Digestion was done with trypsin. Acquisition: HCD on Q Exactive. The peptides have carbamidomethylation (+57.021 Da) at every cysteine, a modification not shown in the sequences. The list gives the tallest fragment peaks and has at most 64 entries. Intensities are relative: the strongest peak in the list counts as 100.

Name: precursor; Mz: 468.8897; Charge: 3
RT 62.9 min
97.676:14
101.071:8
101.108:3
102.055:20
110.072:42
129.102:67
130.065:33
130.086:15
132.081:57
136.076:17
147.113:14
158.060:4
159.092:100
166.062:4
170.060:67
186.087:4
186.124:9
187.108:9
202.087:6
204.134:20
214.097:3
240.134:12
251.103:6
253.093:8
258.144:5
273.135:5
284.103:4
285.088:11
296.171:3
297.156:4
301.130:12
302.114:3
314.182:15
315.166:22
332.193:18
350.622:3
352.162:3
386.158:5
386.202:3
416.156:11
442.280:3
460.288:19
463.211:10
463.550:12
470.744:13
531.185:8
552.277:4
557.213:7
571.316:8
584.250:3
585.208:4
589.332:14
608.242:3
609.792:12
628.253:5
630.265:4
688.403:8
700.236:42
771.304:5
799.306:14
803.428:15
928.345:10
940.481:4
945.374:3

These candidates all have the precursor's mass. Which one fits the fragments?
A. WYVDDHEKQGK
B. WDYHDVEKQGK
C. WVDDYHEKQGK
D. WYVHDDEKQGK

B
Matches (b and y ions) = 7 for A, 13 for B, 7 for C and 7 for D.

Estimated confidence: 99%
Ion assignments:
y(1) 147.113
y(2) 204.134
y(3) 332.193
y(4) 460.288
y(5) 589.332
y(6) 688.403
y(7) 803.428
y(8) 940.481
y(8)(2+) 470.744
y(9)(2+) 552.277
y(10)(2+) 609.792
b(2) 302.114
b(7) 945.374
y(1)-18 129.102
y(1)-17 130.086
y(2)-18 186.124
y(2)-17 187.108
y(3)-18 314.182
y(3)-17 315.166
y(4)-18 442.280
y(5)-18 571.316
b(2)-18 284.103
p-17(3+) 463.211
internal QG 186.087
internal EK-18 240.134
internal HD 253.093
internal EK 258.144
internal YH-28 273.135
internal YH 301.130
internal HDV 352.162
internal EKQ 386.202
internal DYH 416.156
internal DYHD 531.185
imm Q 101.071
imm K 101.108
imm E 102.055
imm H 110.072
imm Y 136.076
imm W 159.092
p-17(3+) M+1 463.550